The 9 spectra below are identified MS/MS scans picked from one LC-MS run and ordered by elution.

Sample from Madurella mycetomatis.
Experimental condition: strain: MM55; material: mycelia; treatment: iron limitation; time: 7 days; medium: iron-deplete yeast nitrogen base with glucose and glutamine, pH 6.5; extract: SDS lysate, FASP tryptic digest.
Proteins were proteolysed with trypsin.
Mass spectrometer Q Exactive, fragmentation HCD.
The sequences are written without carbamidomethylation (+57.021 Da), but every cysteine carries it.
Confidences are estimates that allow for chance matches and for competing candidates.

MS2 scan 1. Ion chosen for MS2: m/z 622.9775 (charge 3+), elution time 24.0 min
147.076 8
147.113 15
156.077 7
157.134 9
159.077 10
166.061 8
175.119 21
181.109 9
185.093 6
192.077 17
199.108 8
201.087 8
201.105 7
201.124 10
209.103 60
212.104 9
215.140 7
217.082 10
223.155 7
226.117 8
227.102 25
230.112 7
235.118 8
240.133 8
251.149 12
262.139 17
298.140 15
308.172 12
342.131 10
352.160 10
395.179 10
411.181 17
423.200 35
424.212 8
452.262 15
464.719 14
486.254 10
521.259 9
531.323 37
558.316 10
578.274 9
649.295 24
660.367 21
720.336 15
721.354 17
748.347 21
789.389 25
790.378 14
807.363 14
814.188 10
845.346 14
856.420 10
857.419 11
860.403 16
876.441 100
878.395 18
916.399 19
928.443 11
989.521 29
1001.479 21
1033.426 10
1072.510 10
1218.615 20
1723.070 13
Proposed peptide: AHVDPEASAISEEVREK (confidence 99%)
Fragment matches: 147.11 [y1], 159.08 [internal-AS], 181.11 [a2], 199.11 [internal-PE-28], 201.09 [internal-EA], 201.12 [internal-IS], 209.10 [b2], 212.10 [b4^2], 217.08 [internal-SE], 227.10 [internal-PE], 230.11 [internal-ASA], 298.14 [internal-PEA], 308.17 [b3], 342.13 [internal-DPE], 352.16 [internal-HVD], 395.18 [b8-18^2], 423.20 [b4], 486.25 [y8-18^2], 531.32 [y4], 649.30 [b6], 660.37 [y5], 720.34 [b7], 807.36 [b8], 860.40 [b9-18], 876.44 [y7], 878.40 [b9], 989.52 [y8], 1218.62 [y11]

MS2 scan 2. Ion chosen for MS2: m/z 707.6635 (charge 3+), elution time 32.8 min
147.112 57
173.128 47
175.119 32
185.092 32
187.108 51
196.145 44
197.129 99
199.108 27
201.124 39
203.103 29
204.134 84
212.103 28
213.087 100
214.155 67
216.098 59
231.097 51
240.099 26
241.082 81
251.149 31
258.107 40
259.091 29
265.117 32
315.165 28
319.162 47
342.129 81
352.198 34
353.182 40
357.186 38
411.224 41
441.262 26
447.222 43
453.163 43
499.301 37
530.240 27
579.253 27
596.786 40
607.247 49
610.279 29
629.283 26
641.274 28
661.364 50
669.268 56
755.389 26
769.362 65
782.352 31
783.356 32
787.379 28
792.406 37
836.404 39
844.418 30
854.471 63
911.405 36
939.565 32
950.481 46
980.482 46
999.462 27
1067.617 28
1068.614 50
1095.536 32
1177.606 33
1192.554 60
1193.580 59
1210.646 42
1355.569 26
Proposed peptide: QLQEETEAPDSTMHLTYK (confidence 90%)
Fragment matches: 147.11 [y1], 214.16 [a2], 352.20 [b3-18], 353.18 [b3-17], 411.22 [y3], 596.79 [y10^2], 610.28 [b5-18], 661.36 [y5], 669.27 [internal-PDSTMH], 792.41 [y6], 911.41 [b8-18], 980.48 [y8], 1192.55 [y10]

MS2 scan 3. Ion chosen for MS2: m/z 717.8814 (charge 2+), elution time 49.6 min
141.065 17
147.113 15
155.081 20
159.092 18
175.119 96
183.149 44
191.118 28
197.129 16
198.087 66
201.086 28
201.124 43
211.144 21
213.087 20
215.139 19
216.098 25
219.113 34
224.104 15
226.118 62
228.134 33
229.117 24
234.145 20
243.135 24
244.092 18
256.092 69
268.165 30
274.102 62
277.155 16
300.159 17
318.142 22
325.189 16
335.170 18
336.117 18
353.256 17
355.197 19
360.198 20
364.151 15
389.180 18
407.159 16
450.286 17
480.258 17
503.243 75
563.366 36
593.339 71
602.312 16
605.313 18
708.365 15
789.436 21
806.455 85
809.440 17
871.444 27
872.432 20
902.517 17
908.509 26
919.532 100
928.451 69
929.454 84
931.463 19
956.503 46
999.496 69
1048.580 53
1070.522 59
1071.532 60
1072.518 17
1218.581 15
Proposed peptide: ASDLEINELFKR (confidence 99%)
Fragment matches: 141.07 [b2-18], 175.12 [y1], 256.09 [b3-18], 274.10 [b3], 450.29 [y3], 563.37 [y4], 789.44 [y6-17], 806.46 [y6], 902.52 [y7-17], 919.53 [y7], 1048.58 [y8]

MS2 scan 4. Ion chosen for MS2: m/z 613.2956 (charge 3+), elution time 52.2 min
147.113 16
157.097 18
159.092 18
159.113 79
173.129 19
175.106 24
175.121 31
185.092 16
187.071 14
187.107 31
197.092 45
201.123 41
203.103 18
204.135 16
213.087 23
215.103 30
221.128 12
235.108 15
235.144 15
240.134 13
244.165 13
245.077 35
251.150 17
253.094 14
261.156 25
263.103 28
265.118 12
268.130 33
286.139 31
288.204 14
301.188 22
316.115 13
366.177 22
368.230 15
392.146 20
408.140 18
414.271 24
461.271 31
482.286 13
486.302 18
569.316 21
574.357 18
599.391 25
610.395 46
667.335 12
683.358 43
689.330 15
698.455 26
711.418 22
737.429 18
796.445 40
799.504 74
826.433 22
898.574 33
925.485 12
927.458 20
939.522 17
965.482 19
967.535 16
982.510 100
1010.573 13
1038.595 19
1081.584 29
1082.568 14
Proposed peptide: TTFDEYVGELNSGHLR (confidence 99%)
Fragment matches: 175.11 [a2], 175.12 [y1], 185.09 [b2-18], 203.10 [b2], 268.13 [internal-VGE-18], 286.14 [internal-VGE], 288.20 [y2], 392.15 [internal-FDE], 408.14 [internal-DEY], 482.29 [y4], 569.32 [y5], 683.36 [y6], 796.45 [y7], 925.49 [y8], 965.48 [y9-17], 982.51 [y9], 1081.58 [y10]

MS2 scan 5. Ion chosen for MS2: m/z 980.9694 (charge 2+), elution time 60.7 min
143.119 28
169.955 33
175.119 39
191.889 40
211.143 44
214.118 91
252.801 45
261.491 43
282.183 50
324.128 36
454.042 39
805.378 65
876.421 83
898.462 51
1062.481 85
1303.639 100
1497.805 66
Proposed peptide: VNLDTDLQWAYLCGHR (confidence 90%)
Fragment matches: 175.12 [y1], 214.12 [b2], 805.38 [y6], 876.42 [y7], 1303.64 [y10]

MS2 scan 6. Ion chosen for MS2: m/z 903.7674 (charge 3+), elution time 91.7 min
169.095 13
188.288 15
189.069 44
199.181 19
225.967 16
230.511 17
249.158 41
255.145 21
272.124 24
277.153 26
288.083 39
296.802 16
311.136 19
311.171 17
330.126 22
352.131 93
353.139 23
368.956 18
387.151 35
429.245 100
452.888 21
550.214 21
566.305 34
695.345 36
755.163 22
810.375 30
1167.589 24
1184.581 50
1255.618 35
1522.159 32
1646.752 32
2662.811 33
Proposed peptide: GMYIIVDDGVYDIANFLDEHPGGAK (confidence 90%)
Fragment matches: 189.07 [b2], 249.16 [internal-YI-28], 272.12 [internal-DGV], 277.15 [internal-YI], 288.08 [internal-DDG], 352.13 [b3], 387.15 [internal-VDDG], 429.25 [y5], 566.31 [y6], 695.35 [y7], 810.38 [y8], 1184.58 [y11], 1255.62 [y12], 1646.75 [y15]

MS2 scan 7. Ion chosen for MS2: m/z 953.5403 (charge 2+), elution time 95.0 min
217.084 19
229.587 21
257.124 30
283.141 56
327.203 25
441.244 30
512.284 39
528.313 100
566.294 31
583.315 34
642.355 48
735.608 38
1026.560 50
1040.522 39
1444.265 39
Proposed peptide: NAAIAAALAIAEAINPNAVK (confidence 90%)
Fragment matches: 257.12 [b3], 283.14 [internal-PNA], 327.20 [internal-AAIA], 441.24 [b5], 512.28 [b6], 528.31 [y5], 566.29 [b7-17], 583.32 [b7], 642.36 [y6], 1026.56 [y10]

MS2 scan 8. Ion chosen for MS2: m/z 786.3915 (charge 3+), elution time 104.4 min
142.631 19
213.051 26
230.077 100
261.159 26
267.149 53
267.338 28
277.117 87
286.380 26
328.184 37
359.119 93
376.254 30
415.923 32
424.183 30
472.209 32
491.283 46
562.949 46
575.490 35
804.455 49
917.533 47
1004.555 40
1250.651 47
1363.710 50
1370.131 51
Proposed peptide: NDELFFEVLDMSLAELDTKK (confidence 99%)
Fragment matches: 213.05 [b2-17], 230.08 [b2], 261.16 [internal-LF], 277.12 [internal-FE], 328.18 [internal-VLD], 359.12 [b3], 376.25 [y3], 424.18 [internal-FFE], 472.21 [b4], 491.28 [y4], 804.46 [y7], 917.53 [y8], 1004.56 [y9], 1250.65 [y11], 1363.71 [y12]

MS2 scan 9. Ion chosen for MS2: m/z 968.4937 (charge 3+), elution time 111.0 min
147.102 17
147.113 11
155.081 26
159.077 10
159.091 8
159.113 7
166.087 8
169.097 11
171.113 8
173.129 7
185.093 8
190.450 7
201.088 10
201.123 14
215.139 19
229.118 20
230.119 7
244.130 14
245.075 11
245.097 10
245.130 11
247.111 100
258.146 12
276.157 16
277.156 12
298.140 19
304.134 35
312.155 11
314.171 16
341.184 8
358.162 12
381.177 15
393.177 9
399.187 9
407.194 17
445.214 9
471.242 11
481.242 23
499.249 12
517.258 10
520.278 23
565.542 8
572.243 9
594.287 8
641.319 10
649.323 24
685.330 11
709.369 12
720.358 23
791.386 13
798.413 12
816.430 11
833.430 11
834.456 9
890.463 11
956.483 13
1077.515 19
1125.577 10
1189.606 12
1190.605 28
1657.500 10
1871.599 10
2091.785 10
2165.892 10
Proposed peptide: SVGTTAWIASPAETVELLDELAELMEK (confidence 90%)
Fragment matches: 147.11 [y1], 159.09 [immonium W], 159.11 [a2], 169.10 [b2-18], 244.13 [b3], 258.15 [y2-18], 276.16 [y2], 298.14 [internal-PAE], 314.17 [internal-ELA], 358.16 [internal-LDE], 399.19 [internal-PAET], 407.19 [y3], 445.21 [internal-AELM], 471.24 [internal-ELLD], 499.25 [b6-18], 517.26 [b6], 520.28 [y4], 649.32 [y5], 685.33 [b7-18], 720.36 [y6], 798.41 [b8-18], 816.43 [b8], 833.43 [y7], 956.48 [b10-18], 1077.52 [y9], 1190.61 [y10]